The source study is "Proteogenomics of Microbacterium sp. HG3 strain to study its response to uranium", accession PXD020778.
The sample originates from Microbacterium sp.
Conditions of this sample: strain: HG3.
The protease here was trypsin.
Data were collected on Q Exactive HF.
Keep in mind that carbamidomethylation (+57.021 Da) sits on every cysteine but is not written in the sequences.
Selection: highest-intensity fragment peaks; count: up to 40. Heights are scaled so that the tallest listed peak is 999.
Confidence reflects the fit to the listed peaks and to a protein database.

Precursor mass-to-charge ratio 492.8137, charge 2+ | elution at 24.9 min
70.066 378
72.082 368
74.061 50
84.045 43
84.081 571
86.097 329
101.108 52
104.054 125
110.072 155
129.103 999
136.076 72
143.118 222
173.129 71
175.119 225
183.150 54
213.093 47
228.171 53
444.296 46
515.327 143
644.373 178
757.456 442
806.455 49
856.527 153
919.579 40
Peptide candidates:
1. KVIEAVLGR [99%]
Modifications: none
Formula: C44H81N13O12
Calculated mass: 983.6128 Da
Explained intensity: 53%
Backbone bonds with an ion: 6 of 8
What each peak is: 84.081 K-NH3 immonium | 757.456 y7 | 72.082 V immonium | 86.097 L/I immonium | 175.119 y1 | 644.373 y6 | 856.527 y8 | 515.327 y5 | 228.171 b2 | 101.108 a1 | 444.296 y4 | 84.045 E-H2O immonium